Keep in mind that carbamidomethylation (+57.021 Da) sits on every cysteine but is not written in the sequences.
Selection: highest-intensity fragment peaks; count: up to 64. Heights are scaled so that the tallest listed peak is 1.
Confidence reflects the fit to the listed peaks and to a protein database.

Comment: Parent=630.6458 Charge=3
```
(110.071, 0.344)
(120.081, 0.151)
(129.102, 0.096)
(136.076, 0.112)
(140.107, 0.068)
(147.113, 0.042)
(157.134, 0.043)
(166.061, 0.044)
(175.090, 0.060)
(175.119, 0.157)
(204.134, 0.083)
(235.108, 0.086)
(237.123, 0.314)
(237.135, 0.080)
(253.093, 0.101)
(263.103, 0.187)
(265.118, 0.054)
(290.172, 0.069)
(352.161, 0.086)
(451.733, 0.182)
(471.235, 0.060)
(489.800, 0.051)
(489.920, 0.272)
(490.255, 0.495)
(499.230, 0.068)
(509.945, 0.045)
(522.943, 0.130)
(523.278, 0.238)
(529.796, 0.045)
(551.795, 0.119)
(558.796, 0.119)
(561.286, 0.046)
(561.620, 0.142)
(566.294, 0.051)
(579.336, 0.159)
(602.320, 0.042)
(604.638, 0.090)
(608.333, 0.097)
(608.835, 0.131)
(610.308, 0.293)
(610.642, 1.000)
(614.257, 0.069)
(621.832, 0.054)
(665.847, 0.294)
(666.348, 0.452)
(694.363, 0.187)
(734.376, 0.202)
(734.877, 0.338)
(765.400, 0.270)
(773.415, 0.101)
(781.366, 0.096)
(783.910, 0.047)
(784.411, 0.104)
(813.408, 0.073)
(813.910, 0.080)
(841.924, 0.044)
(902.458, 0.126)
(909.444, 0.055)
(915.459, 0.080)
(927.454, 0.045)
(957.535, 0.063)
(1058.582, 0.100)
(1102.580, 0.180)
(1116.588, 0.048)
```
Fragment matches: y1 (175.12), y9 (1102.58), y9 2+ (551.80), y10 2+ (602.32), y14 2+ (813.41), b2 (265.12), a2 (237.12), immonium H (110.07), immonium F (120.08), immonium Y (136.08), y14 2+ isotope (813.91)
Best hit: TYSTSFTPMYHAVTKR, highly likely
Modifications: none | Molecular formula: C85H128N22O25S | Monoisotopic mass: 1888.9142 Da | Precursor error: +0.7 ppm | Explained intensity: 18% | From protein: Glutathione reductase, mitochondrial (GSR, P00390) | Location: 442-457 | Observed mass: 1888.916 Da

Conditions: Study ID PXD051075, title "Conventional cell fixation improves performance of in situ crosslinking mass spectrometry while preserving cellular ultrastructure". Organisms in this study: Escherichia coli and Homo sapiens. Recorded for this sample: strain: A549; material: cells; treatment: no fixation; dose: 1 mM labeling reagent; time: 30 min labeling; medium: Ham's F-12K with 10% FBS. Cleavage enzyme: trypsin. Spectra from Orbitrap Eclipse, fragmentation method HCD.